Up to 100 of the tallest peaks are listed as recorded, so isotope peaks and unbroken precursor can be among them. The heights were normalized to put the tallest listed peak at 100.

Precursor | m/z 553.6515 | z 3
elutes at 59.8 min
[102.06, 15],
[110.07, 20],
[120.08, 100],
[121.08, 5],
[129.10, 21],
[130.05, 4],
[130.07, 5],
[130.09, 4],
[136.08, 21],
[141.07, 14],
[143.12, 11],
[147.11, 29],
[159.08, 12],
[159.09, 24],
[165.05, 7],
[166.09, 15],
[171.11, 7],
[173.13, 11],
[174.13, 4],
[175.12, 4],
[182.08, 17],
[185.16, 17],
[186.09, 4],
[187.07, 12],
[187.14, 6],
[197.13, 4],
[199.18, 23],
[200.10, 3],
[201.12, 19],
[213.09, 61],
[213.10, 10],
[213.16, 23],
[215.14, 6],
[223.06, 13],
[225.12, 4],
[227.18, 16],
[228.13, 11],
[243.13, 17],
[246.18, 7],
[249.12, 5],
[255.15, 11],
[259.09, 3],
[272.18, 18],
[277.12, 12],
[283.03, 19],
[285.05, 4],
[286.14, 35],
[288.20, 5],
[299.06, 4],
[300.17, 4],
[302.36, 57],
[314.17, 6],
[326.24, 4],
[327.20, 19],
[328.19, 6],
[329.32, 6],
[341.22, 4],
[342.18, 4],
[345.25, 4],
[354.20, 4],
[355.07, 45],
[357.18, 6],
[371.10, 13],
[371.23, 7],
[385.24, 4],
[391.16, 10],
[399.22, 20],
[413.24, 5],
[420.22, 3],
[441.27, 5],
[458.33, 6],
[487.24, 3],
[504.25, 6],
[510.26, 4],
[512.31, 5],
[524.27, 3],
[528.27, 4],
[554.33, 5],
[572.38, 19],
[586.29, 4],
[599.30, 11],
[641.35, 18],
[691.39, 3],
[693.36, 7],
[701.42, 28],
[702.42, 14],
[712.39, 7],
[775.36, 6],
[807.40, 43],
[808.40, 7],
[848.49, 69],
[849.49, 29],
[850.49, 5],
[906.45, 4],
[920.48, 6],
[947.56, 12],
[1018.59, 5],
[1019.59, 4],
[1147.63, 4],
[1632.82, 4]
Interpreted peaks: 102.06 imm. E; 120.08 imm. F; 121.08 imm. F isotope; 129.10 y1-H2O; 130.09 y1-NH3; 147.11 y1; 159.08 a2; 173.13 y3^2+; 187.07 b2; 246.18 y2; 286.14 b3; 314.17 internal IEA; 326.24 internal VII; 327.20 internal NLV; 328.19 internal DVI; 345.25 y3; 357.18 internal ENL; 371.23 a4; 391.16 internal FEN; 399.22 b4; 413.24 internal IEAV; 441.27 internal DVII; 458.33 y4; 504.25 internal FENL; 512.31 b5; 572.38 y5; 641.35 b6; 701.42 y6; 702.42 y6 isotope; 712.39 b7; 848.49 y7; 849.49 y7 isotope; 850.49 y7 2nd isotope; 947.56 y8; 1018.59 y9; 1019.59 y9 isotope; 1147.63 y10
Ranked matches:
  ADVIIEAVFENLVVK [99%]
Mass error: +2.2 ppm
Intensity explained: 44%
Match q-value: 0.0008
Protein: enoyl-CoA hydratase (JBJ86_02880, A0AAN5PHH2)

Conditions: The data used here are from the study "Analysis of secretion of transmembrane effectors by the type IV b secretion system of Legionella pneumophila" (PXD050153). The origin of the sample is Legionella pneumophila. The digestion used trypsin. MS2 spectra: HCD, acquired on Q Exactive.